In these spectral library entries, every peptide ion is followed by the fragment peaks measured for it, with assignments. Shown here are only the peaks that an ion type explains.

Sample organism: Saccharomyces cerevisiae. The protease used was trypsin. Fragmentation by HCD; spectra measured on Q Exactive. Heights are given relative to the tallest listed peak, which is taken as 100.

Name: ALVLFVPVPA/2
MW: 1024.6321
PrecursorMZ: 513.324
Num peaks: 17
72.081 6 immonium V
86.096 6 immonium L/I
120.080 2 immonium F
157.132 6 a2
169.132 2 internal VP-CO
185.127 12 b2
187.106 100 y2
197.127 5 internal VP
213.158 3 internal LV
284.196 12 b3
296.195 1 internal VPV
360.225 6 internal VLF
383.226 2 y4
397.277 3 b4
516.352 2 a5
544.343 7 b5
643.410 2 b6
How sure: confident, 99%

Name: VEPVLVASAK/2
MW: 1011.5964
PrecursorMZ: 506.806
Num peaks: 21
72.081 71 immonium V
84.045 12 immonium E-H2O
84.081 8 immonium K-NH3
86.097 90 immonium L/I
102.055 8 immonium E
129.102 27 y1-H2O
130.086 8 y1-NH3
147.112 19 y1
169.132 60 internal PV-CO
197.128 47 internal PV
201.123 100 a2
213.158 6 internal VL
229.117 58 b2
310.211 11 internal PVL
376.218 7 y4
392.750 74 y8++
475.285 22 y5
480.313 6 internal PVLVA
588.367 61 y6
687.438 9 y7
784.489 83 y8
How sure: confident, 99%

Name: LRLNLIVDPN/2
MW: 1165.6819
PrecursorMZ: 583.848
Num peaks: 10
86.097 62 immonium L/I
133.060 6 y1
213.086 15 y2-NH3
230.112 100 y2
345.138 19 y3
610.400 5 b5
723.489 14 b6
794.554 6 a7
822.555 19 b7
937.578 48 b8
How sure: confident, 99%

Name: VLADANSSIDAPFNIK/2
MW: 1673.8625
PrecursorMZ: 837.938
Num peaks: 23
130.086 6 y1-NH3
147.112 8 y1
159.076 7 internal AD-CO
169.097 6 internal AP
185.164 96 a2
186.087 9 internal AN
187.071 8 internal AD
213.159 100 b2
228.133 26 internal NI
284.195 8 b3
300.154 9 internal LAD
371.191 10 internal LADA
374.239 11 y3
399.223 22 b4
618.361 85 y5
689.395 57 y6
804.429 52 y7
917.511 40 y8
1004.536 35 y9
1091.571 45 y10
1205.608 38 y11
1391.674 21 y13
1462.704 36 y14
How sure: confident, 99%

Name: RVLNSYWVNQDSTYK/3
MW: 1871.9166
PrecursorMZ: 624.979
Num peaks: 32
129.102 14 y1-H2O
130.086 4 y1-NH3
136.076 78 immonium Y
147.112 12 y1
159.091 100 immonium W
185.164 13 internal VL-CO
213.160 9 internal VL
243.109 6 internal NQ
310.176 5 y2
358.135 4 internal NQD
365.146 4 internal NSY
411.222 4 y3
460.241 5 b7++
483.304 10 b4
498.258 20 y4
542.340 14 a5
552.322 15 b5-H2O
570.335 39 b5
613.281 16 y5
705.404 34 a6
724.312 5 y6-NH3
733.398 84 b6
741.344 10 y6
838.352 11 y7-NH3
855.384 53 y7
891.483 23 a7
919.481 41 b7
937.421 5 y8-NH3
954.455 26 y8
990.552 4 a8
1018.557 5 b8
1140.538 14 y9
How sure: confident, 99%